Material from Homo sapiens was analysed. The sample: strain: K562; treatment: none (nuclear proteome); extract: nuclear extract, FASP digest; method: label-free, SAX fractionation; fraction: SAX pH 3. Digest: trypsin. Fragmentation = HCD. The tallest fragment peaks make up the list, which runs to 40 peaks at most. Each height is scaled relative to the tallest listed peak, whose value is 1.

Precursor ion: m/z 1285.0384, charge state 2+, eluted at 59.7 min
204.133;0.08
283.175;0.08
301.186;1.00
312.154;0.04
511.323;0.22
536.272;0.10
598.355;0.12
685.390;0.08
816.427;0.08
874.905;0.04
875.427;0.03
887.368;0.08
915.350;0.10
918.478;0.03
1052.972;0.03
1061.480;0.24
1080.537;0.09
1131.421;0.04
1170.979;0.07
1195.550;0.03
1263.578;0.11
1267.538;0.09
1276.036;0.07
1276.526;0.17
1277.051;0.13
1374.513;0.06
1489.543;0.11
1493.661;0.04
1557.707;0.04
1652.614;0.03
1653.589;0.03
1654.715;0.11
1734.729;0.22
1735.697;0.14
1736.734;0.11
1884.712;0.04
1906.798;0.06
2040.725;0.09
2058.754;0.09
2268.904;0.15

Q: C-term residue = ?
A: K (lysine).

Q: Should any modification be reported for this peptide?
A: None to report.

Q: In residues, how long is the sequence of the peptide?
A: 23 residues.

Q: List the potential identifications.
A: LDSSEMDHSENEDYTMSSPLPGK (prob. 99%)

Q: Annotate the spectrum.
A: y2 204.133 | y3-H2O 283.175 | y3 301.186 | y5 511.323 | y6 598.355 | y7 685.390 | y8 816.427 | b8 915.350 | y10 1080.537 | b10 1131.421 | y21²⁺ 1170.979 | y11 1195.550 | prec-H2O²⁺ 1276.036 | prec-NH3²⁺ 1276.526 | b12 1374.513 | b13 1489.543 | b14 1652.614 | y15 1654.715 | b16 1884.712 | y17 1906.798 | b18-H2O 2040.725 | b18 2058.754 | b20 2268.904

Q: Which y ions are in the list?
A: y2, y3, y5, y6, y7, y8, y10, y11, y15, y17 and y21.